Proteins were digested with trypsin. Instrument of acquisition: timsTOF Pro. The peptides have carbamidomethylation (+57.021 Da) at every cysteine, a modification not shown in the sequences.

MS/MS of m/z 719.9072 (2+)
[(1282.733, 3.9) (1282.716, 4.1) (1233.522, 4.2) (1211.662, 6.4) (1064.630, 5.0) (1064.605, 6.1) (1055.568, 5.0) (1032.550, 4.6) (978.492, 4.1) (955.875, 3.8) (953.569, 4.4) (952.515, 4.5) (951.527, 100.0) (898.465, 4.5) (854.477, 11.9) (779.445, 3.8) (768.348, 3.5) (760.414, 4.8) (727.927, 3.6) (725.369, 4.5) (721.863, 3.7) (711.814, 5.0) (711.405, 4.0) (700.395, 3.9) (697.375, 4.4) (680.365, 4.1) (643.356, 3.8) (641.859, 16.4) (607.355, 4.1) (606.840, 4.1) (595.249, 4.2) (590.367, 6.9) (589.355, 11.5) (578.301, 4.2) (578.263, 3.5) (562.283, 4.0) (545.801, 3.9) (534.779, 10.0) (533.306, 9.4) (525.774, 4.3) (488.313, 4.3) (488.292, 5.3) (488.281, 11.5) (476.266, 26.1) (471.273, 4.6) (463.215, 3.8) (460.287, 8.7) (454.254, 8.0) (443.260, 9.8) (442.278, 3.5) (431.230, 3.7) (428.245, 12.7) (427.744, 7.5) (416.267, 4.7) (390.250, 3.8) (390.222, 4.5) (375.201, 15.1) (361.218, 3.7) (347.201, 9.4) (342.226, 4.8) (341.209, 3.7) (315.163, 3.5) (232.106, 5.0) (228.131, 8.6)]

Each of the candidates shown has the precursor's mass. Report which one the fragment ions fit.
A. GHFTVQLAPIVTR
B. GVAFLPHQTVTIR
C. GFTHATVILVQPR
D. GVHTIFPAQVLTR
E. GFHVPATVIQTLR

It's B: GVAFLPHQTVTIR.

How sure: 0.99
Peak labels:
b3: 228.131
b4: 375.201
y7^2: 427.744
a5: 460.287
y8^2: 476.266
b5: 488.292
y4: 488.313
y5: 589.355
y11^2: 641.859
y6-NH3: 700.395
precursor-NH3^2: 711.405
y7: 854.477
y8: 951.527
b10-H2O: 1032.550
y9: 1064.630
y10: 1211.662
y11: 1282.733